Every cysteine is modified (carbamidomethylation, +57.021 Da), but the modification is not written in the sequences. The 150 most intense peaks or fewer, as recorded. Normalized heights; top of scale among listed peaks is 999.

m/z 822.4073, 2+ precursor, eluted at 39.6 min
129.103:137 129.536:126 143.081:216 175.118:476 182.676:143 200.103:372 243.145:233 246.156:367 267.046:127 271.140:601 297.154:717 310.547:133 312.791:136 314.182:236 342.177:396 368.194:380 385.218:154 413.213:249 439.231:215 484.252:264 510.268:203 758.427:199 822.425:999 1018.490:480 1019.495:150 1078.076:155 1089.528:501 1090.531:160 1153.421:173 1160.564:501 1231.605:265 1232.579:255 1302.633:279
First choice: AAAGAAAAAGGQQTATEAR
Confidence: firm, 99%
PTMs: none
Explained intensity: 59%
Cleavages seen: 9 of 18
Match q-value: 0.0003
Protein: SAM domain-containing protein (CHLRE_16g687966v5, A0A2K3CW66)
Order not shown by the fragments: A3-G4, G10-E17
Assignments:
143.081 b2+
175.118 y1+
200.103 int(AAG)
243.145 a4+
246.156 y2+
271.140 b4+
314.182 a5+
342.177 b5+
385.218 a6+
413.213 b6+
484.252 b7+
1018.490 y10+
1019.495 y10+ isotope
1089.528 y11+
1090.531 y11+ isotope
1160.564 y12+
1231.605 y13+
1302.633 y14+

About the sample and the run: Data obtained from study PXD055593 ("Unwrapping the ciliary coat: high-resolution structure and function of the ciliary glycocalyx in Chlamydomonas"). Sample source (organism): Chlamydomonas reinhardtii. Sample conditions: strain: M32; genotype: wild type; material: isolated cilia. Cleaved with trypsin. Data were collected with HCD fragmentation on Q Exactive HF.